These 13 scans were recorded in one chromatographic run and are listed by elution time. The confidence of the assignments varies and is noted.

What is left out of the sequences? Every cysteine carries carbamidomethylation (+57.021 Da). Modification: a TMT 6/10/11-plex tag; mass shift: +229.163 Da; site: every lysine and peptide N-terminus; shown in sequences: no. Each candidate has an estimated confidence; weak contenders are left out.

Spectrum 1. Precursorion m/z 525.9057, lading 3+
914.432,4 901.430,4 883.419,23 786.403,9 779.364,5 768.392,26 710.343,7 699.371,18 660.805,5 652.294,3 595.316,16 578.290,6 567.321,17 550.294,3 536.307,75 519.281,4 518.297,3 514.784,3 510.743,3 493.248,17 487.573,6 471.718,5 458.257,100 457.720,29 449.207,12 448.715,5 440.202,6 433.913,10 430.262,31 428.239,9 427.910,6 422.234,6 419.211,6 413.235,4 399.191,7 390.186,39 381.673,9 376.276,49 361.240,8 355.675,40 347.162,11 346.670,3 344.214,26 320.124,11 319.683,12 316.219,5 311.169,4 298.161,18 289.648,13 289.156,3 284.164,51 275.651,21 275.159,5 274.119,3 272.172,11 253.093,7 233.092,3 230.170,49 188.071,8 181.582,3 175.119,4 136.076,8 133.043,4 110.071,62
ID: NNHDS(+79.97)YCK (very high, 99%)
Peak labels:
  458.26 b2
  536.31 y2
  110.07 immonium H
  230.17 tag ion
  376.28 y1
  355.68 b4^2
  390.19 b5-H3PO4^2
  430.26 a2
  344.21 b1
  768.39 y4-H3PO4
  883.42 y5-H3PO4
  298.16 b3^2
  699.37 y3
  493.25 precursor-H3PO4^3
  567.32 a3
  595.32 b3
  289.65 b3-NH3^2
  347.16 b4-NH3^2
  136.08 immonium Y
  253.09 internal HD
  710.34 b4
  578.29 b3-NH3
  316.22 a1
  779.36 b5-H3PO4
  471.72 b6-H3PO4^2
  519.28 y2-NH3
  133.04 immonium C(cam)
  346.67 b4-H2O^2
  289.16 b3-H2O^2
  510.74 y6-H3PO4^2
  518.30 y2-H2O

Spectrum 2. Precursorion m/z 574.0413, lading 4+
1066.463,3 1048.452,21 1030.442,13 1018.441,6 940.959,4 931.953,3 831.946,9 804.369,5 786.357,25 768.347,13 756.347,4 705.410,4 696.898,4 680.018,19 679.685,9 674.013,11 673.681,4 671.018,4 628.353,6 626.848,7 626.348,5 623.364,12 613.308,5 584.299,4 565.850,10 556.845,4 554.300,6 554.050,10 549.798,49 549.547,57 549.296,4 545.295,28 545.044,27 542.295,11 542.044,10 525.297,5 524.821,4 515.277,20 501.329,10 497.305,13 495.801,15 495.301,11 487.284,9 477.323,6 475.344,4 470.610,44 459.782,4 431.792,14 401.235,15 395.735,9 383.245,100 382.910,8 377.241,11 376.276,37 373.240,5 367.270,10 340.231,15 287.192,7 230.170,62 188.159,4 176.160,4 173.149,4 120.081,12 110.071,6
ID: GNNS(+79.97)SDFDEREKK (moderate, 65%); alternatively GNNSS(+79.97)DFDEREKK (very low, 35%)
Positional isomers that this scan does not fully resolve.
Peak labels for the leading candidate:
  383.25 y5^3
  230.17 tag ion
  549.55 precursor-H3PO4^4
  549.80 precursor-H3PO4^4+i
  470.61 y7^3
  376.28 y1
  786.36 b6-H3PO4
  1048.45 b8-H3PO4
  515.28 b3
  340.23 y4^3
  401.24 b2
  431.79 y3^2
  623.36 y6-NH3^2
  120.08 immonium F
  565.85 y5-NH3^2
  501.33 y4-NH3^2
  367.27 y2^2
  487.28 a3
  287.19 b1
  373.24 a2
  705.41 y7^2
  584.30 b4-H3PO4
  696.90 y7-NH3^2

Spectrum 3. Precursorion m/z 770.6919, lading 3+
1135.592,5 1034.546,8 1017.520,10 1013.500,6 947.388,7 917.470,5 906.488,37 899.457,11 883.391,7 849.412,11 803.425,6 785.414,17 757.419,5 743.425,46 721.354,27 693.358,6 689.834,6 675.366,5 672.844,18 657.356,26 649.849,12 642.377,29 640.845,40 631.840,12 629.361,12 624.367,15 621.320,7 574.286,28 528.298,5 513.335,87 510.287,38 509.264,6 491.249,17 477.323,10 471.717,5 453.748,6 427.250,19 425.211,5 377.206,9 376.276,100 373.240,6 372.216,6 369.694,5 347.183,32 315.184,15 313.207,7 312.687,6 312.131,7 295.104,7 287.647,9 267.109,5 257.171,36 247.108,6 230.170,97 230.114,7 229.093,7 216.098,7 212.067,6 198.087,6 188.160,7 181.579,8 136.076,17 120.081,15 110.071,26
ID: M(+15.99)NT(+79.97)FQNNTQYTEHK (very high, 99%)
Peak labels:
  376.28 y1
  230.17 tag ion
  513.34 y2
  743.43 y4
  906.49 y5
  257.17 y2^2
  642.38 y3
  574.29 b3-H3PO4
  721.35 b4-H3PO4
  110.07 immonium H
  427.25 b2-CH4SO
  491.25 b2
  136.08 immonium Y
  120.08 immonium F
  624.37 y3-H2O
  849.41 b5-H3PO4
  1017.52 y6-NH3
  377.21 b1
  1034.55 y6
  883.39 b5-CH4SO
  230.11 internal TQ
  947.39 b5
  216.10 internal NT
  229.09 internal NN
  453.75 y5^2
  372.22 y4^2
  312.69 y3-H2O^2
  198.09 internal NT-H2O
  509.26 y6-NH3^2
  1135.59 y7
  267.11 internal EH

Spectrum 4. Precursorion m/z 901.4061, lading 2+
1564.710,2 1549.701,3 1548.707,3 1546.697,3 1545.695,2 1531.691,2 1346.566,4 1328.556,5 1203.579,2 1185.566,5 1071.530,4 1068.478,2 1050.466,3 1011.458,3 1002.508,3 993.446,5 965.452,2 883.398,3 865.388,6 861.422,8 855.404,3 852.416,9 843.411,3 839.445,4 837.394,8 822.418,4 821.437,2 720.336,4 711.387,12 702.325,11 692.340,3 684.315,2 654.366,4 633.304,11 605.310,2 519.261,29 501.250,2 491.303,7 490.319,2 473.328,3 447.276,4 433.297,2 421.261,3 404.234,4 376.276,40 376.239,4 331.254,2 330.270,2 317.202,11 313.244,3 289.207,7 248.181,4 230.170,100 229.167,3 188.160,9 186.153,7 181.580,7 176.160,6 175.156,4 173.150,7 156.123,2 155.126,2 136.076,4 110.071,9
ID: SSDNS(+79.97)YQGYDK (very high, 99%)
Peak labels:
  230.17 tag ion
  376.28 y1
  519.26 b3
  711.39 y4
  633.30 b4
  702.33 b5-H3PO4
  317.20 b1
  852.42 precursor-H3PO4^2
  491.30 y2
  289.21 a1
  865.39 b6-H3PO4
  1328.56 b10-H3PO4
  993.45 b7-H3PO4
  1185.57 y8-H3PO4
  822.42 y5-NH3
  376.24 a2
  839.45 y5
  404.23 b2
  136.08 immonium Y
  654.37 y3
  1071.53 y7-H3PO4
  1002.51 y6
  1050.47 b8-H3PO4
  501.25 b3-H2O
  605.31 a4
  821.44 y5-H2O

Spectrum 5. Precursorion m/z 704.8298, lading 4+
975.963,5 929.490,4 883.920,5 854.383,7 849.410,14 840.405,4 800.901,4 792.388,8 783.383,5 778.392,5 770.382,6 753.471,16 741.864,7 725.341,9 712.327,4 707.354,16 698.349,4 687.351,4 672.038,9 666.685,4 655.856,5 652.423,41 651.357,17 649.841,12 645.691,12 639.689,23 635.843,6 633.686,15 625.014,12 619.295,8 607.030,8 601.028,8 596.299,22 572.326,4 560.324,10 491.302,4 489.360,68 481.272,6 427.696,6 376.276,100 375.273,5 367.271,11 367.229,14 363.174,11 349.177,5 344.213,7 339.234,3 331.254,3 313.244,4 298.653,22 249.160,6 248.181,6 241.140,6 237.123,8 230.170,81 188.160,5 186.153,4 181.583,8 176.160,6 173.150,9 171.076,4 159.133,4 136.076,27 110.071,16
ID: HNDEESKDS(+79.97)TNS(+79.97)TTYIK (low, 60%); alternatively HNDEESKDS(+79.97)TNST(+79.97)TYIK (very low, 25%); alternatively HNDEESKDST(+79.97)NS(+79.97)TTYIK (very low, 5%)
Positional isomers that this scan does not fully resolve.
Peak labels for the leading candidate:
  376.28 y1
  230.17 tag ion
  489.36 y2
  652.42 y3
  136.08 immonium Y
  596.30 b3
  298.65 b3^2
  707.35 b8^2
  753.47 y4
  110.07 immonium H
  849.41 b11-H3PO4^2
  367.23 b1
  649.84 b7^2
  363.17 b4^2
  560.32 internal SKD
  725.34 b4
  792.39 b10-H3PO4^2
  854.38 b5
  741.86 b9-H3PO4^2
  427.70 b5^2
  481.27 b2
  241.14 b2^2
  698.35 b8-H2O^2
  339.23 a1

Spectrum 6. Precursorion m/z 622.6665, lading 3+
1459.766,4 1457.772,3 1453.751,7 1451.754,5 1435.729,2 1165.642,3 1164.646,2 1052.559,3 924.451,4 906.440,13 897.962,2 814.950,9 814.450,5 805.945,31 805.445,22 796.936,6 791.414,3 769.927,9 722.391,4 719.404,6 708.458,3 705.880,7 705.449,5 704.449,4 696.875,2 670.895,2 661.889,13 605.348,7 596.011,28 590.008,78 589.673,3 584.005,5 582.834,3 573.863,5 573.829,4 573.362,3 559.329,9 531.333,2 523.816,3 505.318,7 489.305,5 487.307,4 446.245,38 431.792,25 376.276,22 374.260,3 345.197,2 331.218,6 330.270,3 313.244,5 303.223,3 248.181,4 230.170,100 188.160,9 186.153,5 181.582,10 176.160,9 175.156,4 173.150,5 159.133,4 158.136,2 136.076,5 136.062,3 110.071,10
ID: TDIYS(+79.97)DKEK (very high, 99%)
Peak labels:
  230.17 tag ion
  590.01 precursor-H3PO4^3
  446.25 b2
  431.79 y3^2
  376.28 y1
  906.44 b6-H3PO4
  661.89 y7-H3PO4^2
  559.33 b3
  605.35 y6-H3PO4^2
  505.32 y2
  719.40 y8-H3PO4^2
  331.22 b1
  489.31 y4^2
  136.08 immonium Y
  487.31 y2-H2O
  722.39 b4
  791.41 b5-H3PO4
  523.82 y5-H3PO4^2
  303.22 a1
  531.33 a3
  696.88 b8-H3PO4^2

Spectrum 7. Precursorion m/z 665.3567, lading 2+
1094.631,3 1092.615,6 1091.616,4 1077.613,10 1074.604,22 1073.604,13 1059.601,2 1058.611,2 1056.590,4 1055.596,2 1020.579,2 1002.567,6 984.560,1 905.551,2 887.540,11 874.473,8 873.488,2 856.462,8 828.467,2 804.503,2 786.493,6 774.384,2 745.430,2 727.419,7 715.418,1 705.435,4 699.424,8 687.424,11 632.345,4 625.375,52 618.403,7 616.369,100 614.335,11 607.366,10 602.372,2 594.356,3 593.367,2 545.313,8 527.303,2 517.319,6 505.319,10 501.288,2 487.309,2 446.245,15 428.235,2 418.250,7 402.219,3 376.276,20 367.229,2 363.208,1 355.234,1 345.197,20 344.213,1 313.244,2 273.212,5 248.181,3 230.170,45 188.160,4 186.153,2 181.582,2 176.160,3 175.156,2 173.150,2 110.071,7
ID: DTVS(+79.97)IEK (very high, 99%)
Peak labels:
  616.37 precursor-H3PO4^2
  230.17 tag ion
  345.20 b1
  376.28 y1
  446.25 b2
  614.34 b4-H3PO4
  687.42 y4-H3PO4
  887.54 y6-H3PO4
  505.32 y2
  856.46 b6-H3PO4
  545.31 b3
  727.42 b5-H3PO4
  418.25 a2
  618.40 y3
  786.49 y5-H3PO4
  517.32 a3
  428.24 b2-H2O
  527.30 b3-H2O
  487.31 y2-H2O
  344.21 y4-H3PO4^2

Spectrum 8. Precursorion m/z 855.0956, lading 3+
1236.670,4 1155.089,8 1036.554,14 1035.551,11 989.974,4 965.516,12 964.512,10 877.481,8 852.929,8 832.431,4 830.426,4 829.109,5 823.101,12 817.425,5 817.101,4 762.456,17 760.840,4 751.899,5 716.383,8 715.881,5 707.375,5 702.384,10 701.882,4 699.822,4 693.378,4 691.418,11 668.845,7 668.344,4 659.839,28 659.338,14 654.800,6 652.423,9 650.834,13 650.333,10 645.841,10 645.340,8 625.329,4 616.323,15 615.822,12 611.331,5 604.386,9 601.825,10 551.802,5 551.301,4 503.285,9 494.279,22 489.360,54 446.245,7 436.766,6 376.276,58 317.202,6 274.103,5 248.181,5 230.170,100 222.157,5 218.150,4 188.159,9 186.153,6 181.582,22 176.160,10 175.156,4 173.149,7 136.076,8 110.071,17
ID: SEKS(+79.97)DNESIASDASDIK (very high, 99%)
Peak labels:
  230.17 tag ion
  376.28 y1
  489.36 y2
  494.28 b5-H3PO4^2
  762.46 y5
  616.32 b7-H3PO4^2+i
  659.34 b8-H3PO4^2
  1036.55 y8+i
  615.82 b7-H3PO4^2
  691.42 y4
  1035.55 y8
  964.51 y7
  604.39 y3
  716.38 b9-H3PO4^2+i
  877.48 y6
  446.25 b2
  436.77 b4-H3PO4^2
  317.20 b1
  551.80 b6-H3PO4^2+i
  715.88 b9-H3PO4^2
  274.10 internal ASD
  551.30 b6-H3PO4^2

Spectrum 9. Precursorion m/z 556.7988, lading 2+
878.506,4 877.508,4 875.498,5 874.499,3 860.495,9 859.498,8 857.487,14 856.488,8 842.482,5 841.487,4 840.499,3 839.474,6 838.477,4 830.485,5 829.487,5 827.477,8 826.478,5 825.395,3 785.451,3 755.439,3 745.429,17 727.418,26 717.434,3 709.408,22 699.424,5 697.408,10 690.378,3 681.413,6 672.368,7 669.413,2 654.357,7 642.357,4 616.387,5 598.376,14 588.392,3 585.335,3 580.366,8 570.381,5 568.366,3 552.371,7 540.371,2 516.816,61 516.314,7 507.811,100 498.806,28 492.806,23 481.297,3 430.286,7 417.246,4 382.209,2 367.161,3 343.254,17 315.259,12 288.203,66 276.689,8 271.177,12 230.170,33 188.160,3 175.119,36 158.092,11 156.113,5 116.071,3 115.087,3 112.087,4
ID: LSS(+79.97)VELR (very high, 98%)
Peak labels:
  507.81 precursor-H3PO4^2
  288.20 y2
  175.12 y1
  230.17 tag ion
  727.42 b5-H3PO4
  343.25 b1
  598.38 b4-H3PO4
  271.18 y2-NH3
  315.26 a1
  158.09 y1-NH3
  516.31 y4
  672.37 y6-H3PO4
  430.29 b2
  112.09 immonium R-NH3
  417.25 y3
  825.40 b5
  585.34 y5-H3PO4
  840.50 b6-H3PO4

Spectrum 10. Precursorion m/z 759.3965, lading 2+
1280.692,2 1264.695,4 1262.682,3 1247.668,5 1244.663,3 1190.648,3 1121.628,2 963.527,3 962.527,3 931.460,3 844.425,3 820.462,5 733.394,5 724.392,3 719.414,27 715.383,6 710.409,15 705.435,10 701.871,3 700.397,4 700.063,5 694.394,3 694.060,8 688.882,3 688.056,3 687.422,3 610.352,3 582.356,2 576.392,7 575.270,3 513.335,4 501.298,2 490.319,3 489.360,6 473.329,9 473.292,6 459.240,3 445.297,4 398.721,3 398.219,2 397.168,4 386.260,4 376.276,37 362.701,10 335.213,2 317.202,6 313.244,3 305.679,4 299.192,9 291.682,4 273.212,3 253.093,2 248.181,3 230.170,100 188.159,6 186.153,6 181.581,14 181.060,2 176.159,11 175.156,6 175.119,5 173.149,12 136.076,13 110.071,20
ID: S(+79.97)STLDESLK (high, 85%); alternatively SS(+79.97)TLDESLK (very low, 5%); alternatively SST(+79.97)LDESLK (very low, 5%)
Positional isomers that this scan does not fully resolve.
Peak labels for the leading candidate:
  230.17 tag ion
  376.28 y1
  710.41 precursor-H3PO4^2
  705.44 y4
  576.39 y3
  715.38 b5-H3PO4
  489.36 y2
  820.46 y5
  397.17 b1
  931.46 b7-H3PO4
  687.42 y4-H2O
  844.43 b6-H3PO4
  1121.63 y8

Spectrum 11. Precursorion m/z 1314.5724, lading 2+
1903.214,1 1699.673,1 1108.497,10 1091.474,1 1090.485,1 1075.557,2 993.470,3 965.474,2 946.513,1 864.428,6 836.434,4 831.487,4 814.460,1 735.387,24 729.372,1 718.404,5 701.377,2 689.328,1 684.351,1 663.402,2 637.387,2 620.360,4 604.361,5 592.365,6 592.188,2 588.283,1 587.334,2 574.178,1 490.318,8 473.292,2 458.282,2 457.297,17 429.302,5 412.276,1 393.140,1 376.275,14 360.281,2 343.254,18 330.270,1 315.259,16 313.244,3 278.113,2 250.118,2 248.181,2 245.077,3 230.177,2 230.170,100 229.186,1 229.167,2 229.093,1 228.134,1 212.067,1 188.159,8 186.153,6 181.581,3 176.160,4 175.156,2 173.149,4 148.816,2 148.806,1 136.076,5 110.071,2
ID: LNYDEEDYS(+79.97)DEDINNNK (high, 90%); alternatively LNYDEEDY(+79.97)SDEDINNNK (very low, 5%)
Positional isomers that this scan does not fully resolve.
Peak labels for the leading candidate:
  230.17 tag ion
  735.39 b4
  343.25 b1
  457.30 b2
  315.26 a1
  376.28 y1
  1108.50 b7
  490.32 y2
  592.37 a3
  864.43 b5
  136.08 immonium Y
  604.36 y3
  718.40 y4
  429.30 a2
  831.49 y5
  620.36 b3
  836.43 a5
  993.47 b6
  245.08 internal DE
  701.38 y4-NH3
  587.33 y3-NH3
  250.12 internal NY-CO
  965.47 a6
  278.11 internal NY
  473.29 y2-NH3
  1075.56 y7
  393.14 internal NYD
  229.09 internal NN
  946.51 y6
  1699.67 b12-H3PO4
  1091.47 b7-NH3
  814.46 y5-NH3
  1090.49 b7-H2O
  228.13 internal IN

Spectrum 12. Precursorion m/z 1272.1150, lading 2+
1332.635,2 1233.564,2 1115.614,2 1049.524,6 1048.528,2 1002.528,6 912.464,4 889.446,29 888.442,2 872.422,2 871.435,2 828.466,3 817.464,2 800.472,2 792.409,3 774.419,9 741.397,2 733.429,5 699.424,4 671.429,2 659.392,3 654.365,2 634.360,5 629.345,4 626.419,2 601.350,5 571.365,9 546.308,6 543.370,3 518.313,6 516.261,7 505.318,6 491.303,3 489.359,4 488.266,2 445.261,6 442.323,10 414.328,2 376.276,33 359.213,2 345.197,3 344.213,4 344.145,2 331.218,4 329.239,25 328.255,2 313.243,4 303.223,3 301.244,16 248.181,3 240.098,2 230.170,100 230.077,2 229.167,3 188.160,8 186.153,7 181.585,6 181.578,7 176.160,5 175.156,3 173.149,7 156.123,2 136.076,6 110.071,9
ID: VIEQEGS(+79.97)NTEVAEDVEEK (low, 60%); alternatively VIEQEGSNT(+79.97)EVAEDVEEK (very low, 35%)
Positional isomers that this scan does not fully resolve.
Peak labels for the leading candidate:
  230.17 tag ion
  376.28 y1
  329.24 b1
  301.24 a1
  442.32 b2
  571.37 b3
  505.32 y2
  634.36 y3
  733.43 y4
  699.42 b4
  828.47 b5
  543.37 a3
  800.47 a5
  671.43 a4
  344.15 internal EDV
  414.33 a2
  1048.53 y7

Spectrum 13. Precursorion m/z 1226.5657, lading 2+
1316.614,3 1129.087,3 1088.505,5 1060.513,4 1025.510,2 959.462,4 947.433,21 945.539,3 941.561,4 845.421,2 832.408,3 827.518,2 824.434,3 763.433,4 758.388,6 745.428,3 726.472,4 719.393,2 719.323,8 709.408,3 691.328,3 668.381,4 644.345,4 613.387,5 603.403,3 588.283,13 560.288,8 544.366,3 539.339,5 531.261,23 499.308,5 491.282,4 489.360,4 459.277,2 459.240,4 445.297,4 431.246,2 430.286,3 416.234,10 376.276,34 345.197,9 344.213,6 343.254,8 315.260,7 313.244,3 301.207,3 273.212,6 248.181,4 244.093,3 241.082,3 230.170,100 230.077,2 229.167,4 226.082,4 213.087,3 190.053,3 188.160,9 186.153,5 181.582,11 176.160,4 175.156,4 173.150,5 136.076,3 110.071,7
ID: DNEMLDITS(+79.97)VGANDEYK (low, 60%); alternatively DNEMLDIT(+79.97)SVGANDEYK (very low, 35%)
Positional isomers that this scan does not fully resolve.
Peak labels for the leading candidate:
  230.17 tag ion
  376.28 y1
  947.43 b6
  588.28 b3
  345.20 b1
  719.32 b4
  560.29 a3
  539.34 y2
  459.24 b2
  668.38 y3
  1060.51 b7
  691.33 a4
  136.08 immonium Y
  832.41 b5
  1025.51 y7
  431.25 a2

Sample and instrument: Sample from Plasmodium falciparum 3D7. Sample details: strain: 3D7 DiCre PP7-HA:loxP; material: schizonts (saponin-lysed parasite pellet); medium: RPMI 1640 with Albumax II in human erythrocytes; extract: SMOAC phosphopeptide enrichment, basic reversed-phase fractionation; tmt channels: vehicle (DMSO) vs rapamycin-induced PP7 disruption, 5 each; fraction: fraction 4. Proteolysis: trypsin. Spectra from Orbitrap Eclipse, fragmentation method HCD.